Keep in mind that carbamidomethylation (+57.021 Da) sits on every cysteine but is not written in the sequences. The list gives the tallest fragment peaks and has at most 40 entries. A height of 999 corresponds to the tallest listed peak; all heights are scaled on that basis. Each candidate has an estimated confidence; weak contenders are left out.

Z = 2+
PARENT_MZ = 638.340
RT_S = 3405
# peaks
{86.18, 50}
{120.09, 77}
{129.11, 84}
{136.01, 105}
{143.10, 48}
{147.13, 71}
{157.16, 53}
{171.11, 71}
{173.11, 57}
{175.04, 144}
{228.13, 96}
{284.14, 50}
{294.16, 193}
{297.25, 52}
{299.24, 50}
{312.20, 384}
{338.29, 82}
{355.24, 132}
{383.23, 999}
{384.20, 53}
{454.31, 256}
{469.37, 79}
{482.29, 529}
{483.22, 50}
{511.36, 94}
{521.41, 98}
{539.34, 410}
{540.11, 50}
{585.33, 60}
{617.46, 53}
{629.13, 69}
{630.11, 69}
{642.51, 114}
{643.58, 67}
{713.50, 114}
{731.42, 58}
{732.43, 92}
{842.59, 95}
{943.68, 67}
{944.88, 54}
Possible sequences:
- ATCTEAGLLALR (confidence 90%)
Elemental formula: C53H94N16O18S | Intensity explained: 19% | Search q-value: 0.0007 | Species: Toxoplasma gondii | Neutral mass: 1274.665 Da
Peak annotations: {"y1": 175.04, "y5": 585.33, "y6": 642.51, "y7": 713.50, "y8": 842.59, "y9": 943.68, "b2": 173.11, "y1-18": 157.16, "y4-18": 454.31, "L/I immonium": 86.18}

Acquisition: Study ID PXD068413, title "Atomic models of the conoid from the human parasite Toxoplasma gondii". The sample was obtained from Toxoplasma gondii. Digested with trypsin. Spectrometer: Orbitrap Eclipse. Low-resolution MS/MS; allow 0.5 m/z on fragment masses.